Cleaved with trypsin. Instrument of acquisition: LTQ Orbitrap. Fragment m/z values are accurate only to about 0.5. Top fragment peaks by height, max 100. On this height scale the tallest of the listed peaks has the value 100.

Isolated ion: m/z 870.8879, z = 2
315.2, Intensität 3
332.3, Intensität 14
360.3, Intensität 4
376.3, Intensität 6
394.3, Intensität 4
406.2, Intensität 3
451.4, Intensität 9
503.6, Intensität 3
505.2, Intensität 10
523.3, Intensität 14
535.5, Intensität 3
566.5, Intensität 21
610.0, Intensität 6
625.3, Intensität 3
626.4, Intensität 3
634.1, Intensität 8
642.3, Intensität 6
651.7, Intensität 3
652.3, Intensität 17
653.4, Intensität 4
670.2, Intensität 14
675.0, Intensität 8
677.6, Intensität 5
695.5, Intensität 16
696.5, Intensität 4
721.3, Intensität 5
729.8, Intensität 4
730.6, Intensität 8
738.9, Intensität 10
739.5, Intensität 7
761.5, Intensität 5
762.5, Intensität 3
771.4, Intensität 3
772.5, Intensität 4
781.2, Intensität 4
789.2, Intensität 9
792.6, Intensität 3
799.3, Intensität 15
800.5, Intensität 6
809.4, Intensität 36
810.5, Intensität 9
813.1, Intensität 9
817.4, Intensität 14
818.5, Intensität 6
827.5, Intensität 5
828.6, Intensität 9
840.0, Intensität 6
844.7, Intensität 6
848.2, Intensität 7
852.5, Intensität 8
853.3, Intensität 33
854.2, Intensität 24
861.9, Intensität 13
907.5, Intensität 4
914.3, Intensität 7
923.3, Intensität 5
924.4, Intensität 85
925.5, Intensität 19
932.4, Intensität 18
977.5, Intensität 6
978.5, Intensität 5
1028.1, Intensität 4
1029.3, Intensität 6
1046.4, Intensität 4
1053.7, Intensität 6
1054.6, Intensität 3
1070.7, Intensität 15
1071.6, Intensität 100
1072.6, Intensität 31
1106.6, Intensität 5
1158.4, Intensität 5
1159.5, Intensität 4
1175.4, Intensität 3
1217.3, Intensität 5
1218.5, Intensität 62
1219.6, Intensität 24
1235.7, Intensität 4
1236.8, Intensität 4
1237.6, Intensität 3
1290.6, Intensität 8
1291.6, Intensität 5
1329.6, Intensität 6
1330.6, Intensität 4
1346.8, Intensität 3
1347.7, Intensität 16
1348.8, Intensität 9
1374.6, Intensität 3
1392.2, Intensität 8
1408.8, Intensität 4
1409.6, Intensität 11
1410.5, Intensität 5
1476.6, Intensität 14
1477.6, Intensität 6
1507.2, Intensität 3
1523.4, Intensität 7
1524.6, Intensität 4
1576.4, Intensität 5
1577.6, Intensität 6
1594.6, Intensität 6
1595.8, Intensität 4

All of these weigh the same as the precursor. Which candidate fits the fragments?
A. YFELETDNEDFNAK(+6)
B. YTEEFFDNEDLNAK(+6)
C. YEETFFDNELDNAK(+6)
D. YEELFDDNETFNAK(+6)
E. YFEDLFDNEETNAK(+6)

B. Matched ions (b and y): 4 for A, 21 for B, 15 for C, 3 for D and 4 for E.

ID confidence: 0.99
Fragment annotation:
376.3 b3-H2O
394.3 b3
451.4 y4
505.2 b4-H2O
523.3 b4
566.5 y5
642.3 a5
652.3 b5-H2O
653.4 b5-H2O isotope
670.2 b5
695.5 y6
696.5 y6 isotope
738.9 y12^2+
789.2 a6 or y13^2+
799.3 b6-H2O
800.5 b6-H2O isotope
809.4 y7
810.5 y7 isotope
817.4 b6
818.5 b6 isotope
861.9 parent-H2O^2+
907.5 y8-NH3
914.3 b7-H2O
924.4 y8
925.5 y8 isotope
932.4 b7
1029.3 b8-NH3
1046.4 b8
1071.6 y9
1072.6 y9 isotope
1158.4 b9-NH3
1159.5 b9-NH3 isotope
1175.4 b9
1218.5 y10
1219.6 y10 isotope
1290.6 b10
1291.6 b10 isotope
1329.6 y11-H2O
1347.7 y11
1348.8 y11 isotope
1476.6 y12
1477.6 y12 isotope